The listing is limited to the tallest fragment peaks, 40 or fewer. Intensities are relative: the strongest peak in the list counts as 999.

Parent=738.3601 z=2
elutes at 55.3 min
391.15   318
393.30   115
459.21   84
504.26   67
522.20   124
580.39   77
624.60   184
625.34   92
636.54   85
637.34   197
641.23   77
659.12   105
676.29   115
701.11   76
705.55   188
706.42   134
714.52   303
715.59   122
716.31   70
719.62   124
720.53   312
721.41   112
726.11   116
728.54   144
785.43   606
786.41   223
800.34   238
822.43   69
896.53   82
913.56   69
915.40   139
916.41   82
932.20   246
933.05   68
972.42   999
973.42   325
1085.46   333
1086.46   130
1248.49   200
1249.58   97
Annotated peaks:
- b3, 391.15
- b4, 504.26
- y5, 580.39
- y6, 637.34
- b6, 676.29
- y7, 800.34
- b7-NH3, 822.43
- b8, 896.53
- y8, 915.40
- y8 iso1, 916.41
- y9, 972.42
- y9 iso1, 973.42
- y10, 1085.46
- y10 iso1, 1086.46
- y11, 1248.49
- y11 iso1, 1249.58
Candidates: {"INYLGDYGTQFGK": "secure"}
Mass error: -2.4 ppm
Intensity explained: 48%
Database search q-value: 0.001

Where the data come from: Proteins were cut into peptides with trypsin. Data were collected with CID fragmentation on LTQ Orbitrap Velos. Fragment m/z values are accurate only to about 0.5.